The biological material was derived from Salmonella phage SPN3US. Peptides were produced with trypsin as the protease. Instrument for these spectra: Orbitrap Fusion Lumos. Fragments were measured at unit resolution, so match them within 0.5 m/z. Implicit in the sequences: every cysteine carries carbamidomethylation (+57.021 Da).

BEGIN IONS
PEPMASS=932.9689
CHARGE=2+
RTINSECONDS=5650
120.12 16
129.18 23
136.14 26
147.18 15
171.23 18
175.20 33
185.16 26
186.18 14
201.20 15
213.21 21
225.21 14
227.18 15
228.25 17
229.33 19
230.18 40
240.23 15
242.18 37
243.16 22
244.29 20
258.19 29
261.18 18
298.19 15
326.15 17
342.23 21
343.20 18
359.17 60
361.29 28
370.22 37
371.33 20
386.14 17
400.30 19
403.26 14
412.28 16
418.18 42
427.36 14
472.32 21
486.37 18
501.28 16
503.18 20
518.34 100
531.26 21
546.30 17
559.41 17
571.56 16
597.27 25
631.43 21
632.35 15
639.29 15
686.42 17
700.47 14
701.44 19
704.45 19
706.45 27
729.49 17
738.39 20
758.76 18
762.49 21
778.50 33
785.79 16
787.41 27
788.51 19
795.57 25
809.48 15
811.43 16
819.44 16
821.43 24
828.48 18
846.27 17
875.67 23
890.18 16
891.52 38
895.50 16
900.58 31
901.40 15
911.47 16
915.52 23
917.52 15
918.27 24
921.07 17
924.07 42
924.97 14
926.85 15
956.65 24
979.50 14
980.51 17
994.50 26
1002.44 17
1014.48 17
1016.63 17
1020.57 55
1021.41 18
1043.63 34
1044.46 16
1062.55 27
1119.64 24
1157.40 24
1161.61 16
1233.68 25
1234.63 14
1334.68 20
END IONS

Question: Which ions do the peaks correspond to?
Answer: {"120.12": "immonium F", "175.20": "y1", "230.18": "b2", "361.29": "b3", "403.26": "y3-H2O", "418.18": "b4", "501.28": "y4-NH3", "503.18": "a5", "518.34": "y4", "531.26": "b5", "631.43": "y5", "632.35": "b6", "778.50": "y6", "891.52": "y7", "924.07": "prec-H2O^2", "1020.57": "y8", "1021.41": "y8 M+1", "1119.64": "y9", "1233.68": "y10", "1334.68": "y11"}

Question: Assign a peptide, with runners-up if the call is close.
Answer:
* NDMGLTNVEIM[Oxidation]IPFVR, 0.99

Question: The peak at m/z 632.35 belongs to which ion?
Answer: m/z 632.35, ion b6, the first 6 residues (NDMGLT), charge 1+.

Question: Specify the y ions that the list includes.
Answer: y1, y4, y5, y6, y7, y8, y9, y10 and y11.

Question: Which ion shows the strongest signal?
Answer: m/z 518.34 = y4; the last 4 residues (PFVR), charge 1+.